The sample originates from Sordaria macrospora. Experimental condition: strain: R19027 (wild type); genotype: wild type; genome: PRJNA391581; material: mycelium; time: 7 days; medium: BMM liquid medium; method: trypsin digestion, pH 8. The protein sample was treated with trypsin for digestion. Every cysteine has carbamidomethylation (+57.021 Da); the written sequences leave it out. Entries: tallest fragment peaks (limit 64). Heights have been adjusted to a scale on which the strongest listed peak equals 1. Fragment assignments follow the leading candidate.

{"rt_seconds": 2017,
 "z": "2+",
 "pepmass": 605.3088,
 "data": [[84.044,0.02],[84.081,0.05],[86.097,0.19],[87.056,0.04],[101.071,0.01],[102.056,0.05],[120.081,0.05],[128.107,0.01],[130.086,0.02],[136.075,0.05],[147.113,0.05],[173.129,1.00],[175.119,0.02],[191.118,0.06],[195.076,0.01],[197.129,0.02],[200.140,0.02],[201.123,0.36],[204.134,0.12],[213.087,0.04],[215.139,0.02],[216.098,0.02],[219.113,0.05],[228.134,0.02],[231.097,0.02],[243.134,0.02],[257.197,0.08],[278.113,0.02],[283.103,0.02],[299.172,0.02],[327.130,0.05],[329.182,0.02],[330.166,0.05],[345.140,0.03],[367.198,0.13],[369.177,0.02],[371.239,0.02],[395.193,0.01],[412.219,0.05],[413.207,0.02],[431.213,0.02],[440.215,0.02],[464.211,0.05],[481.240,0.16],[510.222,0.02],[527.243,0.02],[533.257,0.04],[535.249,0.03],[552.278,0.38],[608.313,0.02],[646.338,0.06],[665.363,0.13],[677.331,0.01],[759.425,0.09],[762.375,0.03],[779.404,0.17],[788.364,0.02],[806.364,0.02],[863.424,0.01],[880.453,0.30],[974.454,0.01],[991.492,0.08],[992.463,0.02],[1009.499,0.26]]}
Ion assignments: 147.113 is y1, 204.134 is y2, 367.198 is y3, 481.240 is y4, 552.278 is y5, 665.363 is y6, 779.404 is y7, 880.453 is y8, 1009.499 is y9, 201.123 is b2, 330.166 is b3, 431.213 is b4, 130.086 is y1-NH3, 464.211 is y4-NH3, 535.249 is y5-NH3, 762.375 is y7-NH3, 863.424 is y8-NH3, 991.492 is y9-H2O, 992.463 is y9-NH3, 413.207 is b4-H2O, 527.243 is b5-H2O, 173.129 is a2, 200.140 is int. NI-CO, 213.087 is int. ET-H2O, 215.139 is int. LE-CO, 216.098 is int. TN, 228.134 is int. NI, 231.097 is int. ET, 243.134 is int. LE, 278.113 is int. NY, 299.172 is int. NIA, 327.130 is int. ETN-H2O, 329.182 is int. TNI, 345.140 is int. ETN, 84.044 is imm(E-H2O), 84.081 is imm(K-NH3), 86.097 is imm(L/I), 87.056 is imm(N), 102.056 is imm(E), 136.075 is imm(Y)
Peptide: SLETNIANYGK
Probability: 99%
Monoisotopic mass: 1208.6037 Da
Precursor mass error: -0.6 ppm
Matched intensity: 85%
Bonds covered: 9 of 10
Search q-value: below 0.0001
Taxon: Sordaria macrospora
Neutral mass: 1208.603 Da